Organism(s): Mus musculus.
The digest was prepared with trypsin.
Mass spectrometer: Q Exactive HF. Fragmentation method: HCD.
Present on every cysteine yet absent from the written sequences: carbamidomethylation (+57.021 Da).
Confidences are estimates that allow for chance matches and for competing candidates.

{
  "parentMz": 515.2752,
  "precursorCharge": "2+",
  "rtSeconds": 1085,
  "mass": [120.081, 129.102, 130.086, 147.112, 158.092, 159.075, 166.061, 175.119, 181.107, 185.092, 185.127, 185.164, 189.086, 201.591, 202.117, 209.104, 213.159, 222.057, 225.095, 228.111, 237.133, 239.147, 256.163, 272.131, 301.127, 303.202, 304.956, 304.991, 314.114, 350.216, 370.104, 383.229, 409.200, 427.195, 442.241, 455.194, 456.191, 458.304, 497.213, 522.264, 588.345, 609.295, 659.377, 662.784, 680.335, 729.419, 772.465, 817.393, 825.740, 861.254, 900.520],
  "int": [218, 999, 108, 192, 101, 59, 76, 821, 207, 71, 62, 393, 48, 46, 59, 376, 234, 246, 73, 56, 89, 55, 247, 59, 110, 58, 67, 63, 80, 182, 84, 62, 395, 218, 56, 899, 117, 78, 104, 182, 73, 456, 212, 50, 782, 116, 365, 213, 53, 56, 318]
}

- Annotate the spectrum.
  - y1 +R, 175.119
- y4 +PSY, 522.264
- y5 +S, 609.295
- y6 +A, 680.335
- y7 +H, 817.393
- y7++, 409.200
- b2 +LV, 213.159
- b3 +H, 350.216
- y1-NH3, 158.092
- a2, 185.164

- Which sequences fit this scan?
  {"LVHASPSYR": "almost certain"}

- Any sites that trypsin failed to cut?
  No, none.

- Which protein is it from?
  HECT-type E3 ubiquitin transferase (Herc1, E9PZP8), residues 1498 to 1506.

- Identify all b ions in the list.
  b2 and b3.